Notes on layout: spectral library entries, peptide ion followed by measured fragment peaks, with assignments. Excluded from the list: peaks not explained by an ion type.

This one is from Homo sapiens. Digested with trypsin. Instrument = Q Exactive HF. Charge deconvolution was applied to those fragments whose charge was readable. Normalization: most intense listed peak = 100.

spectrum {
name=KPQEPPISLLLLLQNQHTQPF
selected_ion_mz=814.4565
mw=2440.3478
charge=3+
m/z  I(rel)  label
199.180  13  int. LL-CO
226.119  9  int. PQ
226.155  6  b2+
227.175  11  int. LL
242.150  6  int. LQ
263.139  100  y2+
308.197  6  int. PPI
339.183  7  b6++
355.160  11  int. PQE
367.172  8  int. QHT
465.242  9  b4-H2O+
469.278  27  int. LLQN
483.258  20  b4+
495.784  12  b9++
629.306  7  y5+
660.332  12  b6-NH3+
662.350  6  int. PQEPPI
790.436  9  b7+
859.468  34  b8-H2O+
877.479  35  b8+
972.550  34  b9-H2O+
990.562  55  b9+
1103.649  48  b10+
1112.555  6  y9+
1216.739  11  b11+
1329.809  9  b12+
}
Estimated probability: 0.99

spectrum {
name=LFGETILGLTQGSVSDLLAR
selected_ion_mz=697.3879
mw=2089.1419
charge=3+
m/z  I(rel)  label
175.119  19  y1+
187.072  6  int. GE
187.144  8  int. TI-CO
215.139  7  int. TI
230.113  12  int. TQ
233.165  36  a2+
246.156  9  y2+
261.160  12  b2+
270.108  9  int. GET-H2O
288.118  11  int. GET
316.150  8  int. SDL
318.181  6  b3+
334.140  7  int. FGE
359.239  10  y3+
401.203  6  int. GETI
472.325  52  y4+
530.264  10  b5-H2O+
548.272  6  b5+
587.353  20  y5+
643.346  12  b6-H2O+
661.356  10  b6+
674.384  83  y6+
773.452  34  y7+
813.449  9  b8-H2O+
860.484  28  y8+
899.493  12  y9-H2O+
917.507  100  y9+
1028.541  26  y10-NH3+
1045.563  26  y10+
1128.595  6  y11-H2O+
1146.615  17  y11+
1299.692  6  b13-H2O+
1316.716  6  y13+
}
Estimated probability: 0.99

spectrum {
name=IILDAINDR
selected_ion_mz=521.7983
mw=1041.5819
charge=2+
m/z  I(rel)  label
158.092  6  y1-NH3+
175.118  44  y1+
199.180  80  a2+
200.139  7  int. IN-CO
201.123  4  int. LD-CO
227.175  24  b2+
228.134  3  int. IN
229.117  8  int. LD
273.119  4  y2-NH3+
290.145  3  y2+
300.154  15  int. LDA
387.160  11  y3-NH3+
404.186  6  y3+
414.197  5  int. DAIN
517.270  9  y4+
571.285  3  y5-NH3+
588.308  81  y5+
703.336  44  y6+
799.392  4  y7-NH3+
816.418  100  y7+
929.505  15  y8+
}
Estimated probability: 0.99

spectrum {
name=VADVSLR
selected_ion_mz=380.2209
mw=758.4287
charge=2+
m/z  I(rel)  label
158.092  23  y1-NH3+
159.076  12  int. AD-CO
171.112  25  b2+
175.119  99  y1+
187.073  10  int. AD
201.122  10  int. SL
271.176  26  y2-NH3+
286.138  12  b3+
288.203  17  y2+
358.206  19  y3-NH3+
375.234  13  y3+
474.304  66  y4+
589.331  96  y5+
660.366  100  y6+
}
Estimated probability: 0.99

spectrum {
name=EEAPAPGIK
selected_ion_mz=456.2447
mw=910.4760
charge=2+
m/z  I(rel)  label
147.113  11  y1+
155.081  14  int. PG
169.097  10  int. AP
231.097  18  a2+
241.081  18  b2-H2O+
259.092  12  b2+
260.196  4  y2+
268.165  12  int. PGI
312.118  2  b3-H2O+
317.218  6  y3+
323.170  6  int. PAPG
339.203  5  int. APGI
396.260  4  y4-H2O+
414.270  100  y4+
436.255  6  int. PAPGI
485.305  15  y5+
582.360  72  y6+
653.401  13  y7+
}
Estimated probability: 0.99